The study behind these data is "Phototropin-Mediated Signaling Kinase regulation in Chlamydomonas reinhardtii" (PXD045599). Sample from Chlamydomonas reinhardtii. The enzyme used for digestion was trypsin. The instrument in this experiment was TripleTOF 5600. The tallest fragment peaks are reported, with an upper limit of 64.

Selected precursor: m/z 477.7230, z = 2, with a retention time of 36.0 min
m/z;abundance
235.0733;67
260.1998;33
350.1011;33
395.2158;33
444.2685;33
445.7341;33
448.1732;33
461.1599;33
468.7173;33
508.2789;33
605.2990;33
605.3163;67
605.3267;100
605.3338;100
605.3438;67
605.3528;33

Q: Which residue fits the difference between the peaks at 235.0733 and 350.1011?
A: The separation is 115.0278, consistent with aspartate (D) at residue mass 115.0269.

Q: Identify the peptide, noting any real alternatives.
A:
1) M(+15.99)SDPTM(+15.99)IK, very high

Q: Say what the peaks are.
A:
mz,ion
260.1998,y2
508.2789,y4
605.3338,y5
235.0733,b2
350.1011,b3
468.7173,p-H2O++

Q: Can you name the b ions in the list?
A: b2 and b3.

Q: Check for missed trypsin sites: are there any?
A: None were missed.